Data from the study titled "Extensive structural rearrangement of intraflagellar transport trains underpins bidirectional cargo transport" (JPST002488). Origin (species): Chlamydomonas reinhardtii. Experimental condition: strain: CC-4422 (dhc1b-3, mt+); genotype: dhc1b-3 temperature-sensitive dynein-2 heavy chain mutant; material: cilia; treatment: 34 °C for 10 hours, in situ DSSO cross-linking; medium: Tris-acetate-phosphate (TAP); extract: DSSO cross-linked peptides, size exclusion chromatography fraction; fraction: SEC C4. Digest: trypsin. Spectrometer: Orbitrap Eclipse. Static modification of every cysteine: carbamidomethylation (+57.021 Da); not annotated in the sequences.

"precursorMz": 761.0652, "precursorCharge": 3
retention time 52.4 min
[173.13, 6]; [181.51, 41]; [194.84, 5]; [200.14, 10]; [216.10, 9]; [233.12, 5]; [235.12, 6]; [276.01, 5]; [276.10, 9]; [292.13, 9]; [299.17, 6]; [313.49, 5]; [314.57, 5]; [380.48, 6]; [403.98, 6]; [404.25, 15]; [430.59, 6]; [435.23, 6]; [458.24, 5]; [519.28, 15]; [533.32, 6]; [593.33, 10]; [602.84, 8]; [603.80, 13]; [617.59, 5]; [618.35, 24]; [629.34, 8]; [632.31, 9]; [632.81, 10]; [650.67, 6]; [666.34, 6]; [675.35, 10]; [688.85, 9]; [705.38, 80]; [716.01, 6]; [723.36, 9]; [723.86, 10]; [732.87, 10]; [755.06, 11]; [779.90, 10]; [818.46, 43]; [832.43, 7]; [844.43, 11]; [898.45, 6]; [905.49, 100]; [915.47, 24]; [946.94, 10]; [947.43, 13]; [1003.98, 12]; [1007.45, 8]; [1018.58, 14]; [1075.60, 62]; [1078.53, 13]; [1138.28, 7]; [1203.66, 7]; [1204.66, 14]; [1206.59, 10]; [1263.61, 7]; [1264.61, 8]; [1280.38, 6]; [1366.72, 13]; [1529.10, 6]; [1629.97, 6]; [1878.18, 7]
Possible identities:
  AKWGSVNTAYQGLSLSVDSAVK (prob. 99%)
Mods: none
Calculated mass: 2280.1750 Da
Precursor error: -0.5 ppm
Matched intensity: 70%
Bonds covered: 13 of 21
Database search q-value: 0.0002
Protein's organism: Chlamydomonas reinhardtii
Peak annotations: 200.14: b2; 216.10: internal NT; 292.13: internal YQ; 299.17: internal QGL; 404.25: y4; 458.24: b9++; 519.28: y5; 593.33: y12-H2O++; 603.80: b11++; 618.35: y6; 629.34: b6; 632.31: b12++; 632.81: b12++ isotope; 675.35: y13-NH3++; 688.85: b13++; 705.38: y7; 723.36: b14-H2O++; 723.86: b14-H2O++ isotope; 755.06: prec-H2O+++; 779.90: b15-H2O++; 818.46: y8; 832.43: b16++; 844.43: b8; 905.49: y9; 915.47: b9; 1018.58: y10; 1075.60: y11; 1078.53: b10; 1203.66: y12; 1206.59: b11; 1263.61: b12; 1264.61: b12 isotope; 1366.72: y13